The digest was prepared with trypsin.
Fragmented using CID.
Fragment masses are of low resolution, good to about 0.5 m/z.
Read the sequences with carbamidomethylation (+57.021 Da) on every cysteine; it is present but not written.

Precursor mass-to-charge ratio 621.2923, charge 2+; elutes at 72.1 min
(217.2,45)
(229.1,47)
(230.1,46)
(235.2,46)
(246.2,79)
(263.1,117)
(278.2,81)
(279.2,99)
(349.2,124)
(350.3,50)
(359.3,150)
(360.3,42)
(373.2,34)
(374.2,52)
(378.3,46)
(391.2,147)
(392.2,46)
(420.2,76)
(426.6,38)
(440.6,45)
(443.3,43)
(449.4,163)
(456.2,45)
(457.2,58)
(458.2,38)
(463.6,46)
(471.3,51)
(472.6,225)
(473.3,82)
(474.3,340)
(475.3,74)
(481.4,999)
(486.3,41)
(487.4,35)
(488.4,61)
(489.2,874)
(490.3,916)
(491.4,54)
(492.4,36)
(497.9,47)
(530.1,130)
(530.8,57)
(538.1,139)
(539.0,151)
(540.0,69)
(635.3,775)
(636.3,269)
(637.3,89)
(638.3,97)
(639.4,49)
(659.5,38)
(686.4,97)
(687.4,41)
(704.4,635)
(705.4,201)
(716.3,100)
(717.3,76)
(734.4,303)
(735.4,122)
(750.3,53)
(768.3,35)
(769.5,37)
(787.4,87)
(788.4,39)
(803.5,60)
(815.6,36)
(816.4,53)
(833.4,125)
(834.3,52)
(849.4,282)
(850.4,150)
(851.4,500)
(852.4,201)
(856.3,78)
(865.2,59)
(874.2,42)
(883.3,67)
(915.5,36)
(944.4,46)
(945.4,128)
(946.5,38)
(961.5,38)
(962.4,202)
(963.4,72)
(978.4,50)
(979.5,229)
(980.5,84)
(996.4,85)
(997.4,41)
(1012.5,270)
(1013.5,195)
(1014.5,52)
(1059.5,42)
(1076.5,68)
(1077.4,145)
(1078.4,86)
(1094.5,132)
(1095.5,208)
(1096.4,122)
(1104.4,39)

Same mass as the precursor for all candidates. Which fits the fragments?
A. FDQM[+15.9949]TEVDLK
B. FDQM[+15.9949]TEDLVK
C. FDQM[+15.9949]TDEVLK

The answer is B.

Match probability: 0.99
Fragment assignments:
- y2-NH3+, 229.1
- a2+, 235.2
- y2+, 246.2
- b2+, 263.1
- y3+, 359.3
- y3+ iso1, 360.3
- b3-H2O+, 373.2
- b3-NH3+, 374.2
- b3+, 391.2
- b3+ iso1, 392.2
- y4-NH3+, 457.2
- y4+, 474.3
- y4+ iso1, 475.3
- y8-H2O++, 481.4
- y8++, 490.3
- b4+, 538.1
- y6-H2O+, 686.4
- y6+, 704.4
- y6+ iso1, 705.4
- b6-H2O+, 750.3
- b6+, 768.3
- y7-H2O+, 833.4
- y7+, 851.4
- y7+ iso1, 852.4
- b7-H2O+, 865.2
- b7+, 883.3
- y8-H2O+, 961.5
- y8-NH3+, 962.4
- y8-NH3+ iso1, 963.4
- b8-H2O+, 978.4
- y8+, 979.5
- y8+ iso1, 980.5
- b8+, 996.4
- b8+ iso1, 997.4
- y9-H2O+, 1076.5
- b9-H2O+ or y9-NH3+, 1077.4
- y9+, 1094.5
- b9+, 1095.5
- b9+ iso1, 1096.4